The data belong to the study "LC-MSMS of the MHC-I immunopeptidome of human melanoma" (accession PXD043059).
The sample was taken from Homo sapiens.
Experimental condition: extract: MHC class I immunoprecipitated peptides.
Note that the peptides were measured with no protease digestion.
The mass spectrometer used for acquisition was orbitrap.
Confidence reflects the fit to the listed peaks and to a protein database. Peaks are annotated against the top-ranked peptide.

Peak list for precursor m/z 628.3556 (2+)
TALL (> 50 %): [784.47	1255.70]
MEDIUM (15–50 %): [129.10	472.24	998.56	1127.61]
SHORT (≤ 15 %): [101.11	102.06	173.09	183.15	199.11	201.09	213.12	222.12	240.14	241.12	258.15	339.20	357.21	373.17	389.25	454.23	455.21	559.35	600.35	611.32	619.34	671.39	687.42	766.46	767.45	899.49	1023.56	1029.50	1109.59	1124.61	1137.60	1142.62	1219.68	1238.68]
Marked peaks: 389.25 [y3 +RTI] | 559.35 [y5 +GL] | 687.42 [y6 +Q] | 784.47 [y7 +P] | 899.49 [y8 +D] | 998.56 [y9 +V] | 1127.61 [y10 +E] | 258.15 [b2 +KE] | 357.21 [b3 +V] | 472.24 [b4 +D] | 1023.56 [b9] | 1124.61 [b10 +T] | 766.46 [y7-H2O] | 767.45 [y7-NH3] | 1109.59 [y10-H2O] | 240.14 [b2-H2O] | 241.12 [b2-NH3] | 339.20 [b3-H2O] | 454.23 [b4-H2O] | 455.21 [b4-NH3] | 101.11 [a1] | 1255.70 [precursor] | 102.06 [immonium E]
First choice: KEVDPQGLRTI (prob. 99%)
Theoretical neutral mass: 1254.6932 Da
Precursor mass error: +2.7 ppm
Share of listed intensity explained: 82%
Bonds covered: 9 of 10
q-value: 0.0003
Precursor neutral mass: 1254.697 Da
Order not fixed by the main ion series: G7-L8